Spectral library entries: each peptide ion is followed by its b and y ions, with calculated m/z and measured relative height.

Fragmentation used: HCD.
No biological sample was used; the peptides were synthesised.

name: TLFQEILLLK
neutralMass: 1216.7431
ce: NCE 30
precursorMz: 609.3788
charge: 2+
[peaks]
147.1128=18 = y1
215.1390=52 = b2
260.1969=13 = y2
362.2074=10 = b3
373.2809=10 = y3
502.3130=19 = y8++
599.4490=19 = y5
728.4916=33 = y6
856.5502=33 = y7
1003.6187=100 = y8
//

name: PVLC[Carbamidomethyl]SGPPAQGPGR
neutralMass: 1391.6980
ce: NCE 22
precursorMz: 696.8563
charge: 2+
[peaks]
175.1190=3 = y1
197.1284=50 = b2
310.2125=48 = b3
329.1932=12 = y3
386.2146=34 = y4
470.2432=35 = b4
514.2732=14 = y5
542.2537=9 = y11++
557.2752=33 = b5
598.7957=100 = y12++
614.2966=50 = b6
648.3299=13 = y13++
682.3631=9 = y7
779.4158=95 = y8
836.4373=69 = y9
879.4393=14 = b9
923.4694=79 = y10
1007.4979=23 = b10
1064.5193=6 = b11
1083.5000=71 = y11
1196.5841=49 = y12
//

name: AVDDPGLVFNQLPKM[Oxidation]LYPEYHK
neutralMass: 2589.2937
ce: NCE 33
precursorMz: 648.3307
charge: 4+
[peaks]
147.1128=19 = y1
171.1128=60 = b2
284.1717=22 = y2
286.1397=14 = b3
337.1689=13 = y5++
401.1667=18 = b4
447.2350=15 = y3
498.2195=13 = b5
555.2409=9 = b6
576.2776=8 = y4
661.3341=26 = y10++
668.3250=29 = b7
673.3304=100 = y5
717.8762=9 = y11++
730.7188=38 = y18+++
767.3934=17 = b8
821.4189=7 = b15++
836.3937=14 = y6
838.9269=16 = y13++
912.4611=44 = y14++
949.4778=10 = y7
961.9953=37 = y15++
1047.0481=21 = y17++
1095.5745=6 = y18++
1321.6609=18 = y10
//

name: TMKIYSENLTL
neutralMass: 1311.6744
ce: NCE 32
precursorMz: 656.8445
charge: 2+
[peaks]
132.1019=39 = y1
233.0954=10 = b2
233.1496=100 = y2
361.1904=17 = b3
474.2745=36 = b4
484.2313=21 = b8++
591.2972=12 = b10++
637.3378=32 = b5
853.4124=28 = b7
967.4553=83 = b8
1080.5394=35 = b9
//